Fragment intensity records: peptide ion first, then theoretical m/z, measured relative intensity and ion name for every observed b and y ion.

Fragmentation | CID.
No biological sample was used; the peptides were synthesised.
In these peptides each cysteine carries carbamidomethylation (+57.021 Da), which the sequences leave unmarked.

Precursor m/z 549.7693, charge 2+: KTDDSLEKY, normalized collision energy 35
```text
[182.081,12] y1,
[230.150,4] b2,
[310.176,27] y2,
[345.177,12] b3,
[439.219,6] y3,
[459.232,6] b8^2+,
[460.204,43] b4,
[639.335,35] y5,
[660.320,24] b6,
[754.362,22] y6,
[789.362,100] b7,
[869.389,20] y7,
[917.457,33] b8,
[970.436,57] y8
```

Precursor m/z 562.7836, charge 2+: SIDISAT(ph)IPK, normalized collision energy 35
```text
[201.123,29] b2,
[244.166,30] y2,
[316.150,41] b3,
[357.250,9] y3,
[429.234,24] b4,
[462.726,7] y8^2+,
[516.266,13] b5,
[519.268,8] y9^2+,
[538.264,12] y4,
[587.304,3] b6,
[609.301,19] y5,
[696.333,81] y6,
[768.318,2] b7,
[809.417,24] y7,
[881.402,8] b8,
[924.444,100] y8,
[978.454,1] b9
```

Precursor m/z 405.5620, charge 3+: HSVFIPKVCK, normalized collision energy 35
```text
[147.113,3] y1,
[225.098,6] b2,
[307.143,21] y2,
[316.183,100] y5^2+,
[324.167,5] b3,
[341.190,1] b6^2+,
[372.725,3] y6^2+,
[446.260,5] y7^2+,
[454.771,3] b8^2+,
[471.235,62] b4,
[495.794,11] y8^2+,
[534.307,16] y4,
[539.310,24] y9^2+,
[584.319,32] b5,
[631.360,66] y5,
[744.444,2] y6,
[891.512,2] y7
```

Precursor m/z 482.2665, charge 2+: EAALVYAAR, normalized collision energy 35
```text
[175.119,17] y1,
[201.087,4] b2,
[246.156,13] y2,
[272.124,7] b3,
[317.193,31] y3,
[346.708,4] y6^2+,
[382.227,6] y7^2+,
[385.208,13] b4,
[480.257,3] y4,
[579.325,100] y5,
[647.340,4] b6,
[692.409,13] y6,
[718.377,2] b7,
[763.446,10] y7,
[789.414,1] b8,
[834.483,1] y8
```

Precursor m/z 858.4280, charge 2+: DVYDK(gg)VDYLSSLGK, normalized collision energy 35
```text
[317.218,4] y3,
[378.166,2] b3,
[404.250,12] y4,
[441.732,1] y8^2+,
[491.282,30] y5,
[493.193,4] b4,
[556.748,2] b8^2+,
[604.366,22] y6,
[612.335,20] y10^2+,
[669.849,19] y11^2+,
[700.322,1] b11^2+,
[735.331,16] b5,
[751.380,100] y12^2+,
[767.430,40] y7,
[785.375,1] b13^2+,
[800.914,10] y13^2+,
[834.399,20] b6,
[882.457,74] y8,
[949.426,16] b7,
[981.525,60] y9,
[1112.490,8] b8,
[1223.663,20] y10,
[1225.573,15] b9,
[1312.606,6] b10,
[1338.690,17] y11,
[1399.638,3] b11,
[1501.753,5] y12,
[1512.722,9] b12,
[1569.743,2] b13
```

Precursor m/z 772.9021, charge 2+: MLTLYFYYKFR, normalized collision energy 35
```text
[245.132,4] b2,
[322.187,10] y2,
[346.180,15] b3,
[388.708,2] y5^2+,
[450.282,14] y3,
[459.264,5] b4,
[462.242,5] y6^2+,
[543.774,18] y7^2+,
[600.316,18] y8^2+,
[612.312,17] b9^2+,
[613.346,40] y4,
[622.327,24] b5,
[650.840,100] y9^2+,
[685.846,4] b10^2+,
[707.382,33] y10^2+,
[776.409,3] y5,
[923.477,77] y6,
[932.459,4] b7,
[1086.541,91] y7,
[1095.522,4] b8,
[1199.625,22] y8,
[1223.617,3] b9,
[1300.672,25] y9,
[1370.685,6] b10
```

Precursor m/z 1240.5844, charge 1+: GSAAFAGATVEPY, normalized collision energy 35
```text
[505.241,3] b6,
[633.299,6] b8,
[734.347,9] b9,
[736.351,3] y7,
[807.388,4] y8,
[833.415,18] b10,
[954.457,3] y9,
[962.458,100] b11,
[1025.494,1] y10,
[1059.510,22] b12
```

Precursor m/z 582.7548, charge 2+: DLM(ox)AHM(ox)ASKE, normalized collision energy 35
```text
[276.155,30] y2,
[363.187,5] y3,
[376.154,10] b3,
[434.225,15] y4,
[445.181,5] b8^2+,
[447.191,10] b4,
[468.699,45] y8^2+,
[509.228,90] b9^2+,
[525.241,45] y9^2+,
[718.319,20] y6,
[731.285,10] b6,
[789.356,30] y7,
[802.322,25] b7,
[889.354,100] b8,
[936.391,10] y8,
[1017.449,20] b9
```

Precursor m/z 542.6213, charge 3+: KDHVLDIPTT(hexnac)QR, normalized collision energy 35
```text
[244.129,1] b2,
[297.174,3] b5^2+,
[303.178,3] y2,
[354.687,18] b6^2+,
[381.188,1] b3,
[403.206,82] y5^2+,
[411.229,100] b7^2+,
[459.756,24] b8^2+,
[480.257,5] b4,
[510.280,5] b9^2+,
[517.262,3] y7^2+,
[573.804,2] y8^2+,
[593.341,6] b5,
[607.305,3] y3,
[662.343,1] b10^2+,
[691.867,2] y10^2+,
[708.367,26] b6,
[749.381,4] y11^2+,
[805.405,45] y5,
[821.452,46] b7,
[918.504,3] b8,
[1033.516,1] y7
```

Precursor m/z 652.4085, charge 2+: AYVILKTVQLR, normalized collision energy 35
```text
[235.108,20] b2,
[288.203,10] y2,
[334.176,45] b3,
[372.740,6] y6^2+,
[395.247,2] b7^2+,
[416.262,11] y3,
[429.282,6] y7^2+,
[447.260,30] b4,
[485.824,33] y8^2+,
[508.811,3] b9^2+,
[515.330,30] y4,
[535.358,34] y9^2+,
[560.344,24] b5,
[565.353,3] b10^2+,
[616.378,96] y5,
[616.890,33] y10^2+,
[688.439,5] b6,
[744.473,100] y6,
[789.487,10] b7,
[857.557,73] y7,
[888.555,3] b8,
[970.641,33] y8,
[1016.614,8] b9,
[1069.709,8] y9,
[1129.698,11] b10
```

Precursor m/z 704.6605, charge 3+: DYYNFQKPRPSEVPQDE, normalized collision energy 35
```text
[263.087,3] y2,
[488.199,25] y4,
[587.267,2] y5,
[606.793,1] b9^2+,
[641.325,2] y11^2+,
[763.357,5] b12^2+,
[812.891,100] b13^2+,
[831.331,1] b6,
[861.418,1] b14^2+,
[917.442,3] y15^2+,
[925.447,31] b15^2+,
[982.961,14] b16^2+
```

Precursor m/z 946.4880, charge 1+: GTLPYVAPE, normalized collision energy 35
```text
[415.219,2] y4,
[532.277,4] b5,
[631.345,39] b6,
[675.335,39] y6,
[702.382,100] b7,
[788.419,5] y7,
[799.435,2] b8
```

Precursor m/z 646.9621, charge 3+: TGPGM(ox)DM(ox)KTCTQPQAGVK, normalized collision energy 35
```text
[460.186,5] b5,
[476.199,5] b9^2+,
[545.271,5] y10^2+,
[556.214,14] b10^2+,
[575.213,19] b6,
[599.351,100] y6,
[606.738,14] b11^2+,
[609.319,14] y11^2+,
[670.768,10] b12^2+,
[682.837,57] y12^2+,
[727.410,14] y7,
[740.350,29] y13^2+,
[813.868,24] y14^2+,
[828.457,24] y8,
[842.379,48] y15^2+,
[850.343,10] b8,
[890.905,48] y16^2+,
[896.887,10] b17^2+,
[919.416,5] y17^2+,
[988.488,10] y9
```